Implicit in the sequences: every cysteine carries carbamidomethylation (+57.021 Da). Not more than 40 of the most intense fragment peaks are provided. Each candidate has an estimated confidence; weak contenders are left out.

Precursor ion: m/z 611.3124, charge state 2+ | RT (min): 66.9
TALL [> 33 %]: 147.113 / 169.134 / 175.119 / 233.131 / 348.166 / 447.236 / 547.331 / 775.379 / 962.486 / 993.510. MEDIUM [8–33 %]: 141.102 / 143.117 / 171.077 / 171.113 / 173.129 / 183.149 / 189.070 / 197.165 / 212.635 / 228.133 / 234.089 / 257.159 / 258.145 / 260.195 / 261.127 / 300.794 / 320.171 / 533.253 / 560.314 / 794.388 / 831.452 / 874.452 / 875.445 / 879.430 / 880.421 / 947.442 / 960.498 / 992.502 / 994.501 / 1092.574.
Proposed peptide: unassigned
Measured neutral mass: 1220.610 Da

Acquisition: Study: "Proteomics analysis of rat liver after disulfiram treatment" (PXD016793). This one is from Rattus norvegicus. Conditions of this sample: strain: Sprague-Dawley; material: liver; treatment: disulfiram; dose: 100 mg/kg body weight; medium: standard diet; time: 12 weeks. Protease: trypsin. Instrument = Q Exactive; fragmentation = HCD.